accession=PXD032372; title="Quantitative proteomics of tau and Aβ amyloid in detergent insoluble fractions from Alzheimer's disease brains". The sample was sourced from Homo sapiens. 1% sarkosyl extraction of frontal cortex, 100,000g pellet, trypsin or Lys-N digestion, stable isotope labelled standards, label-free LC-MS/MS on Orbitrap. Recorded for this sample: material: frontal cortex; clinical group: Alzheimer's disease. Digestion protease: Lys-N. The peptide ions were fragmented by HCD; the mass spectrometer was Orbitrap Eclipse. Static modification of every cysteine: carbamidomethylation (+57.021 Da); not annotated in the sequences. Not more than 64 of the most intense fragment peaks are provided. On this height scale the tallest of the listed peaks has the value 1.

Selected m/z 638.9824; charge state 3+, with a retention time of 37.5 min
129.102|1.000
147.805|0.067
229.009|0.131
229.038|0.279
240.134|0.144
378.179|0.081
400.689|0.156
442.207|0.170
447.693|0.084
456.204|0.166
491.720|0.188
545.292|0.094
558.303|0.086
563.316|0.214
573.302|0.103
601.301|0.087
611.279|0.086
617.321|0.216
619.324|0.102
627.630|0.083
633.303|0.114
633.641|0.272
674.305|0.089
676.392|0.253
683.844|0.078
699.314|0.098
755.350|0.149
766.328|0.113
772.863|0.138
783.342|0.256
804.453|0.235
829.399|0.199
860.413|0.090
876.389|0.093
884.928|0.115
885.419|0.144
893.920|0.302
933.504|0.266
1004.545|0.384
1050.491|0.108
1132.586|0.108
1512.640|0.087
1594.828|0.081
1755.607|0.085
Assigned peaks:
y5+ 563.316
y6+ +L 676.392
y7+ +Q 804.453
y8+ +E 933.504
y9+ +A 1004.545
y10+ +Q 1132.586
y13++ +CDH 772.863
y14++ +I 829.399
y15++ +E 893.920
b6+ 783.342
b7++ +Q 456.204
b8++ +A 491.720
y12-H2O++ 683.844
y15-H2O++ 884.928
y15-NH3++ 885.419
b2-H2O+ 240.134
b6-NH3+ 766.328
b7-NH3++ 447.693
b10-H2O++ 611.279
a6+ 755.350
precursor-NH3+++ 633.303
Proposed sequence: KEICDHQAEQLSRTSL
Match confidence: 99%
Chemical formula: C78H131N25O29S
Monoisotopic mass: 1913.9265 Da
Matched intensity: 51%
Organism: Homo sapiens
Order taken from the database: C4-H6, S12-L16